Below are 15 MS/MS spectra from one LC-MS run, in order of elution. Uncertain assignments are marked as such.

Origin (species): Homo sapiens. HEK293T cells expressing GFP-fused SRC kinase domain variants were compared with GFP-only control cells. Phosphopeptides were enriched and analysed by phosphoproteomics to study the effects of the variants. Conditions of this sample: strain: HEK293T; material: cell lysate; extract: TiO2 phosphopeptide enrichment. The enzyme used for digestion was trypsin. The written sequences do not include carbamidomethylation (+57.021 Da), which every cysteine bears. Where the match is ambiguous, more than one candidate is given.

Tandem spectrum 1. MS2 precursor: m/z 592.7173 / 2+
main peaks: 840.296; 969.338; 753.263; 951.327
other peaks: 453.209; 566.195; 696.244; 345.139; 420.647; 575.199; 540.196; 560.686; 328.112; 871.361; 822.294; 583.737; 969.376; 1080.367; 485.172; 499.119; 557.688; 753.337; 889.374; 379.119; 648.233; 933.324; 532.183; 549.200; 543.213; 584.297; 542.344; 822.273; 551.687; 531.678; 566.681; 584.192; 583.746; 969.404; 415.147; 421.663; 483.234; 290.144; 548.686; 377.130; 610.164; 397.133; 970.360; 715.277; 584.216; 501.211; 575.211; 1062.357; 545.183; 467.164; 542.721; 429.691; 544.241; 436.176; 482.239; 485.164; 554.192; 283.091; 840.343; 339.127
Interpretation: SQESGY(ph)YDR
Conf.: 98%
Identified fragments: 290.144: y2; 453.209: y3; 696.244: y4; 753.263: y5; 377.130: y5(2+); 840.296: y6; 420.647: y6(2+); 969.338: y7; 485.172: y7(2+); 549.200: y8(2+); 345.139: b3; 436.176: y3-17; 822.273: y6-18; 951.327: y7-18; 1080.367: y8-17; 540.196: y8-18(2+); 328.112: b3-17; 415.147: b4-17; 584.192: parent-17(2+)

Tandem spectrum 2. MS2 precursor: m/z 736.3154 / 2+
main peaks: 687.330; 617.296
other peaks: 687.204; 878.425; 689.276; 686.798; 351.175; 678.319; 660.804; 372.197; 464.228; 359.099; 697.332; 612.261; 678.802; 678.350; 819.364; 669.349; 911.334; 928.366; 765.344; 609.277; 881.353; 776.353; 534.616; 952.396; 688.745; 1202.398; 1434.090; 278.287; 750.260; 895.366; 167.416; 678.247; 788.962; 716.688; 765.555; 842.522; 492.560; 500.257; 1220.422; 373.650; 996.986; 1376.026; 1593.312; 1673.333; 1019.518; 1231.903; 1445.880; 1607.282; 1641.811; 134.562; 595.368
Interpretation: AS(ph)PNGSISSAGNSSR
Conf.: 85%
Identified fragments: 678.319: y7; 765.344: y8; 878.425: y9; 617.296: y13(2+); 881.353: b9; 952.396: b10; 689.276: b7-18; 687.330: parent-98(2+)

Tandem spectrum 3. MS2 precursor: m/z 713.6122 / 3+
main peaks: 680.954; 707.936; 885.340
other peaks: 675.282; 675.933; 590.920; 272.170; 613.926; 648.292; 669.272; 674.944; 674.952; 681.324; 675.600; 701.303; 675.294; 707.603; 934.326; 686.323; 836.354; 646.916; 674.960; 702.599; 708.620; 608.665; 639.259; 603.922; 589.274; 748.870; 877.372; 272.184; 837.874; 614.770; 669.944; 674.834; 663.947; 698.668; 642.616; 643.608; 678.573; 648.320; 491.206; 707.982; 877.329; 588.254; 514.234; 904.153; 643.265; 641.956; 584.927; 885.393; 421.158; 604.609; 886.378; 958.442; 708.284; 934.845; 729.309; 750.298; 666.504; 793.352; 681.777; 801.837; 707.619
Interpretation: NSSPEDRY(ph)EEQERS(ph)PR
Conf.: 30%
Close rivals: NSS(ph)PEDRYEEQERS(ph)PR 20%; NS(ph)SPEDRYEEQERS(ph)PR 10%
Identified fragments (best match): 272.170: y2; 491.206: y7(2+); 877.329: y12(2+); 675.600: y15(3+); 934.326: b14(2+); 421.158: y3-18; 885.340: b14-98(2+); 680.954: parent-98(3+); 707.603: parent-18(3+); 707.936: parent-17(3+); 675.933: y15(3+) iso1

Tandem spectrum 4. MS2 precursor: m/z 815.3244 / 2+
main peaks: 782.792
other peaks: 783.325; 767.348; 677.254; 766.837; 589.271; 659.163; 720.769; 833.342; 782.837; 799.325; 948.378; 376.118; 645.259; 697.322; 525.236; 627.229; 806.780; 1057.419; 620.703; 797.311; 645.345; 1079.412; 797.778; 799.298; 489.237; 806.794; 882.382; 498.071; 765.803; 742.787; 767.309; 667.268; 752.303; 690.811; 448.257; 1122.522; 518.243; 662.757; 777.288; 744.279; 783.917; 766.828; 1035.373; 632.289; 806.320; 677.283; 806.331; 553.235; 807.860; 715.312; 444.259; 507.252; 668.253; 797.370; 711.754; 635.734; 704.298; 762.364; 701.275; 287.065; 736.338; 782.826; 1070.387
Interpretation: YLM(ox)EEDEDAY(ph)KK
Conf.: 90%
Identified fragments: 518.243: y3; 589.271: y4; 704.298: y5; 833.342: y6; 948.378: y7; 677.254: y10(2+); 553.235: b4; 797.311: b6; 668.253: y10-18(2+); 489.237: b4-64; 525.236: a4; 783.325: parent-64(2+); 806.320: parent-18(2+)

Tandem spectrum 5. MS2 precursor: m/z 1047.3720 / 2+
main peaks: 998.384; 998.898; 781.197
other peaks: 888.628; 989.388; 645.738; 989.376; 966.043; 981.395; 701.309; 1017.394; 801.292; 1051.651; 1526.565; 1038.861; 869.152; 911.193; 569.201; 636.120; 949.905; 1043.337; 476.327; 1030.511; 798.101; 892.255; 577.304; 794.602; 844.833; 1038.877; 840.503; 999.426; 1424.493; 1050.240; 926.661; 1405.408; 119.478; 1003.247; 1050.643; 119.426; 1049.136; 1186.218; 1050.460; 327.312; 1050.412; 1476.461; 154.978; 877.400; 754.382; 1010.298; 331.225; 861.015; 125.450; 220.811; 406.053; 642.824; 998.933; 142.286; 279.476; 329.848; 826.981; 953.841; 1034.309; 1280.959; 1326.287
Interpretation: KS(ph)SADTEFS(ph)DECTTAER
Conf.: 45%
Close rivals: KSS(ph)ADTEFS(ph)DECTTAER 40%; KSSADT(ph)EFS(ph)DECTTAER 5%
Identified fragments (best match): 577.304: y5; 981.395: y8; 1424.493: y11; 569.201: b5; 1050.412: y9-98; 701.309: b7-98; 998.384: parent-98(2+); 1038.861: parent-17(2+)

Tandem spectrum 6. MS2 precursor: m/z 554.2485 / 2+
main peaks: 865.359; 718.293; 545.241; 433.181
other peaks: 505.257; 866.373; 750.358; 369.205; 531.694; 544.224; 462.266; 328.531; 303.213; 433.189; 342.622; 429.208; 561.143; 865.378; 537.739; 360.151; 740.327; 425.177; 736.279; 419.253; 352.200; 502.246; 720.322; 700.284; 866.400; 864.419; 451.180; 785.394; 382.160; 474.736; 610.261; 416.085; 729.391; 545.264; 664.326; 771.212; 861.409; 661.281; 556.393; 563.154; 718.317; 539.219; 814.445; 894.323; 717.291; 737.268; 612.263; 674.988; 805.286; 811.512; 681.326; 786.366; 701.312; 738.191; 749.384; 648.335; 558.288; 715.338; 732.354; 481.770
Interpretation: EIFGY(ph)DRK
Conf.: 95%
Identified fragments: 303.213: y2; 661.281: y4; 718.293: y5; 865.359: y6; 433.181: y6(2+); 805.286: b6; 700.284: y5-18; 429.208: b4-18; 505.257: parent-98(2+); 545.241: parent-18(2+); 416.085: internal GY(ph)D; 563.154: internal FGY(ph)D

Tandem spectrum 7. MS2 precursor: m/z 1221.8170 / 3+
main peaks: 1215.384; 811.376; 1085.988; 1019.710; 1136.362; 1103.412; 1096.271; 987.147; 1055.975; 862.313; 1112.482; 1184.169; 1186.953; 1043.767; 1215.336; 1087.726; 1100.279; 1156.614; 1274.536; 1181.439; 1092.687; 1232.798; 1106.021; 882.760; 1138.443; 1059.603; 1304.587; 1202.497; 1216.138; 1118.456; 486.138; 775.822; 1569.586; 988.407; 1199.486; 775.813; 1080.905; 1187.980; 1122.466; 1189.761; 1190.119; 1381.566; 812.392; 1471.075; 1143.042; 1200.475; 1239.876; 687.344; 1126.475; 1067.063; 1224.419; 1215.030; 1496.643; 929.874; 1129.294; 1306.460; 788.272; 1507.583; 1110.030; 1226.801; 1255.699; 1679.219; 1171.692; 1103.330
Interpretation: QGGY(ph)SQSNYNSPGSGQNYSGPPSSY(ph)QSSQGGYGR
Conf.: 20%
Close rivals: QGGYSQSNY(ph)NSPGSGQNYSGPPSSY(ph)QSSQGGYGR 15%
Identified fragments (best match): 811.376: y8; 775.813: y14(2+); 1122.466: y21(2+); 1199.486: y23(2+); 1381.566: y26(2+); 486.138: b4; 788.272: b7; 1216.138: parent-17(3+)

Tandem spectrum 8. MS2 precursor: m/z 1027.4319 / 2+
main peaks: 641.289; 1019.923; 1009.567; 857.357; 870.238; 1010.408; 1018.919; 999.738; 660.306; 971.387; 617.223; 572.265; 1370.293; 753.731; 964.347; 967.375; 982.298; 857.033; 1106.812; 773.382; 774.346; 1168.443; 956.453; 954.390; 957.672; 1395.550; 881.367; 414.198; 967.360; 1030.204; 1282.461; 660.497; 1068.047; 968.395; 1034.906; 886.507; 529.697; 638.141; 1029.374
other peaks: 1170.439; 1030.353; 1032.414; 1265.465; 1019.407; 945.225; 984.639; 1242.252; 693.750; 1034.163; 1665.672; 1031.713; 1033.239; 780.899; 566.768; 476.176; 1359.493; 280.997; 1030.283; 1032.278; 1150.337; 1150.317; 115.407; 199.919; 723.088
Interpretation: IGGDAGTSLNSNDY(ph)GYGGQK
Conf.: 70%
Close rivals: IGGDAGTSLNSNDYGY(ph)GGQK 20%
Identified fragments (best match): 967.360: y8; 1168.443: y10; 1282.461: y11; 1395.550: y12; 414.198: b5; 572.265: b7; 1665.672: b16; 1265.465: y11-17; 641.289: b8-18; 1018.919: parent-17(2+)

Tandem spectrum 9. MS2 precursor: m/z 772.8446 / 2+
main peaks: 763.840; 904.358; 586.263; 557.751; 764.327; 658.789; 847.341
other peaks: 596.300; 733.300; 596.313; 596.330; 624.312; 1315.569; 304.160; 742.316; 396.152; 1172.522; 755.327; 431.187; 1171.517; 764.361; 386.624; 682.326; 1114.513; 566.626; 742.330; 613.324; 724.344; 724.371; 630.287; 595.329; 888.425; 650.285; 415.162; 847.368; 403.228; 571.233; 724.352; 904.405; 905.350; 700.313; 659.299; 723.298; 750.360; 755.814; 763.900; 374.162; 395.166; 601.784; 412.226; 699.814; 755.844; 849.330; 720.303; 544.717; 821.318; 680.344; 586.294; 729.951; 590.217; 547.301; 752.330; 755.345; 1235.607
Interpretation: QTGSGPLGNSY(ph)VER
Conf.: 98%
Identified fragments: 304.160: y2; 403.228: y3; 733.300: y5; 847.341: y6; 904.358: y7; 1114.513: y9; 557.751: y9(2+); 1171.517: y10; 586.263: y10(2+); 1315.569: y12; 374.162: b4; 431.187: b5; 699.814: y13-18(2+); 680.344: b8-18; 763.840: parent-18(2+); 764.327: parent-17(2+); 700.313: y13-18(2+) iso1; 1172.522: y10 iso1

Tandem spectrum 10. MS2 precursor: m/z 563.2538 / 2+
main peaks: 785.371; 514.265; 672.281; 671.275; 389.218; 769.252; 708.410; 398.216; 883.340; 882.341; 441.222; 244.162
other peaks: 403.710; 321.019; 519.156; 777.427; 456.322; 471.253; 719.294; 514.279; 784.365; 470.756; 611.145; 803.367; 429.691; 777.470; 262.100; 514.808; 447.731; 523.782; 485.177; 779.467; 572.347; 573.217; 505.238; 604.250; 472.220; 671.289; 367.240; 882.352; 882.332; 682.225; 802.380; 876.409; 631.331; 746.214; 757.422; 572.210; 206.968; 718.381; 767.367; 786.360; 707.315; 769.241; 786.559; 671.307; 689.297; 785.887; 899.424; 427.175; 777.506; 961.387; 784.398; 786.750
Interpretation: SYS(ph)HDVLPK
Conf.: 90%
Close rivals: S(ph)YSHDVLPK 10%
Identified fragments (best match): 244.162: y2; 456.322: y4; 708.410: y6; 769.252: b6; 882.341: b7; 777.427: y7-98; 389.218: y7-98(2+); 429.691: y7-17(2+); 470.756: y8-98(2+); 572.210: b5-98; 671.275: b6-98; 784.365: b7-98; 961.387: b8-18; 514.265: parent-98(2+); 471.253: y8-98(2+) iso1; 883.340: b7 iso1

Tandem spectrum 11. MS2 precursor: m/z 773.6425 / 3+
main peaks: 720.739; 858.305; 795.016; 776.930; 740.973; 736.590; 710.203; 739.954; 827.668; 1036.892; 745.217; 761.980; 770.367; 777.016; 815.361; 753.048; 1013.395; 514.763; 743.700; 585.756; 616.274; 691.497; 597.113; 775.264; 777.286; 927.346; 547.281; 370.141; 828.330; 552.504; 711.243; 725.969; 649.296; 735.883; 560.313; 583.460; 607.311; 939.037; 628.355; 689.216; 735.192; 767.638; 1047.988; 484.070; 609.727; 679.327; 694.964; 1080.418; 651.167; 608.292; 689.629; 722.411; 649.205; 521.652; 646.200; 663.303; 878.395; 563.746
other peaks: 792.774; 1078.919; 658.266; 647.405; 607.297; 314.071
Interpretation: YGGDSDHPSDGETS(ph)VQPMMTK
Conf.: 35%
Close rivals: YGGDSDHPS(ph)DGETSVQPMMTK 10%; YGGDS(ph)DHPSDGETSVQPMMTK 5%
Identified fragments (best match): 607.297: y5; 792.774: b15(2+); 740.973: parent-98(3+); 767.638: parent-18(3+)

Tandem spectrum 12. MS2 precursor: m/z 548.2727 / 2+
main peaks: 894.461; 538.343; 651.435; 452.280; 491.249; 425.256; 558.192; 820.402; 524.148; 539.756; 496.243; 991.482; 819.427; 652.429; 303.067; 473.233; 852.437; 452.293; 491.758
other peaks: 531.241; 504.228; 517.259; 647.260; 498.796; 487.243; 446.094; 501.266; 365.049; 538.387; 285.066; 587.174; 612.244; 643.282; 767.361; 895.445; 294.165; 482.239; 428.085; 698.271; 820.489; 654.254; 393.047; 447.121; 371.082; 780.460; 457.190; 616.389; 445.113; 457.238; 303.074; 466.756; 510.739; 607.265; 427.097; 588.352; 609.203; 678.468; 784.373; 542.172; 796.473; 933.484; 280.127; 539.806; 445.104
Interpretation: NSY(ph)LILHR
Conf.: 99%
Identified fragments: 425.256: y3; 538.343: y4; 651.435: y5; 894.461: y6; 491.249: y7(2+); 445.113: b3; 558.192: b4; 784.373: b6; 482.239: y7-18(2+); 427.097: b3-18; 428.085: b3-17; 654.254: b5-17; 539.756: parent-17(2+)

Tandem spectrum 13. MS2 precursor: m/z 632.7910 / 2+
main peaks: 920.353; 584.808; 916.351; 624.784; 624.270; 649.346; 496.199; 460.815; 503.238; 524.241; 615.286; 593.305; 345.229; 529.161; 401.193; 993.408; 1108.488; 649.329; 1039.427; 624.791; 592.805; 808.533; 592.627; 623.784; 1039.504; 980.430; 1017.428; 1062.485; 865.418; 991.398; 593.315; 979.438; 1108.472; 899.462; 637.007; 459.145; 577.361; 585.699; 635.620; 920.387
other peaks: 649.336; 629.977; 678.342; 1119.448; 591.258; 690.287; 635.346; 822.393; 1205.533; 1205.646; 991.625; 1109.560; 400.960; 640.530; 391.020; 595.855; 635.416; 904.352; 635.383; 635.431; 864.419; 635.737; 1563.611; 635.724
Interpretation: REDY(ph)LYAVR
Conf.: 80%
Close rivals: REDYLY(ph)AVR 10%
Identified fragments (best match): 345.229: y3; 979.438: y7; 1108.472: y8; 920.353: b6; 991.398: b7; 496.199: b7(2+); 623.784: parent-18(2+); 624.270: parent-17(2+)

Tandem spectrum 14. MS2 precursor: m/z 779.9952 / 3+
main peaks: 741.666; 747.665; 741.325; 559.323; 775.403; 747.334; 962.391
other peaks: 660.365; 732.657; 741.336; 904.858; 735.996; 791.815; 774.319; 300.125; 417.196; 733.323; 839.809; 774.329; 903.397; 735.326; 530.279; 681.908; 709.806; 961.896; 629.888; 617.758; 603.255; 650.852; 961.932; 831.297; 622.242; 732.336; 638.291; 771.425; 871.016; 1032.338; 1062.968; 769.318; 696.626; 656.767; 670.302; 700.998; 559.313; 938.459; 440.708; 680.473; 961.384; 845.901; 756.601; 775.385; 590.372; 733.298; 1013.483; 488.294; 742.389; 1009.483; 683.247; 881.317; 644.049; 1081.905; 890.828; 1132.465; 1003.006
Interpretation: DTTVISHS(ph)PNTS(ph)YDTALEAR
Conf.: 55%
Close rivals: DTTVISHS(ph)PNT(ph)SYDTALEAR 15%; DTTVIS(ph)HSPNTS(ph)YDTALEAR 5%
Identified fragments (best match): 559.323: y5; 660.365: y6; 775.403: y7; 938.459: y8; 904.858: y15(2+); 961.384: y16(2+); 417.196: b4; 530.279: b5; 1132.465: b10; 839.809: b14(2+); 961.932: y17-98(2+); 1062.968: y19-98(2+); 300.125: b3-18; 733.298: b13-98(2+); 831.297: b14-17(2+); 881.317: b15-18(2+); 747.334: parent-98(3+); 774.319: parent-17(3+); 747.665: parent-98(3+) iso1

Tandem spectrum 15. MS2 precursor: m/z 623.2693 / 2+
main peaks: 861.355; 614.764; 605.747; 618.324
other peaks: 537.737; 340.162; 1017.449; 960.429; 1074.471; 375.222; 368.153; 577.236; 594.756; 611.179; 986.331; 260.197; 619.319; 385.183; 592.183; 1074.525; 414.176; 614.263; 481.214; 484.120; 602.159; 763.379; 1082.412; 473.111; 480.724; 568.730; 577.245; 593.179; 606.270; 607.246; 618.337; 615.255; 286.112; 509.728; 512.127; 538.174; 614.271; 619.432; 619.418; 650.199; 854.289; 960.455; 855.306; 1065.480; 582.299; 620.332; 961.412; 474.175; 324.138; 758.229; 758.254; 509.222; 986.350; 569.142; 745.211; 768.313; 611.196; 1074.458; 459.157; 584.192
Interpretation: GNGGVY(ph)GWDLK
Conf.: 99%
Identified fragments: 260.197: y2; 375.222: y3; 618.324: y5; 861.355: y6; 960.429: y7; 480.724: y7(2+); 1017.449: y8; 509.222: y8(2+); 1074.471: y9; 537.737: y9(2+); 594.756: y10(2+); 286.112: b4; 385.183: b5; 986.331: b9; 368.153: b5-17; 611.179: b6-17; 854.289: b8-17; 1082.412: b10-17; 614.263: parent-18(2+); 614.764: parent-17(2+)